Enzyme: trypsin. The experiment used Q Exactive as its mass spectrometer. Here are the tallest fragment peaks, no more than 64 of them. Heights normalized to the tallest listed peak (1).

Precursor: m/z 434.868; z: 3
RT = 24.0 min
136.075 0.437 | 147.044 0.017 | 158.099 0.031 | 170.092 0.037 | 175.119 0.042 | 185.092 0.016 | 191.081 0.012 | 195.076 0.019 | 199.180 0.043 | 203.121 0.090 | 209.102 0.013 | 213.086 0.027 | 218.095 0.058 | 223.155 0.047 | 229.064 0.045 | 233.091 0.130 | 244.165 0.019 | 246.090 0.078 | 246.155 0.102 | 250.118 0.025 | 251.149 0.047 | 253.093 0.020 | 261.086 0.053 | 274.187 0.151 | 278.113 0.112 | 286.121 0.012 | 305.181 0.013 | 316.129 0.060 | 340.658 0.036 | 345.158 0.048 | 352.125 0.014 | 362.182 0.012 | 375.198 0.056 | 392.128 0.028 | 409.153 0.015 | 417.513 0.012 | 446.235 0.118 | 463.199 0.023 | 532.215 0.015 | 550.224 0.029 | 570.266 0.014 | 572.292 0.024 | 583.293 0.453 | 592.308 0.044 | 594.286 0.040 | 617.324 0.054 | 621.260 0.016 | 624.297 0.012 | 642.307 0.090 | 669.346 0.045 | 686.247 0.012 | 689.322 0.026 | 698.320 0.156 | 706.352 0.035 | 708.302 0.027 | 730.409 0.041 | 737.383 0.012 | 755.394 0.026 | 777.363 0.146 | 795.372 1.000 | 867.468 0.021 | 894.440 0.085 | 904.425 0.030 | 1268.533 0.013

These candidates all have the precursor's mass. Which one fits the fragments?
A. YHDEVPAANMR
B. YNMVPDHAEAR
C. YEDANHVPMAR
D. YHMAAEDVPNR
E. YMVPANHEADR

Answer: B, YNMVPDHAEAR. The matched b and y ions number 2 for A, 11 for B, 3 for C, 2 for D and 2 for E.

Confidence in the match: 0.99
Ion assignments:
ion	m/z
imm. Y	136.075
y1	175.119
internal-PD-CO	185.092
internal-HA	209.102
internal-PD	213.086
internal-NM-CO	218.095
internal-NM	246.090
y2	246.155
a2	250.118
internal-DH	253.093
b2-NH3	261.086
b2	278.113
y6-H2O++	340.658
internal-NMV	345.158
y3	375.198
b3-NH3	392.128
b3	409.153
y4	446.235
internal-PDHAE	550.224
y10++	570.266
y5	583.293
internal-PDHAEA	621.260
y6	698.320
y7-H2O	777.363
y7	795.372
y8	894.440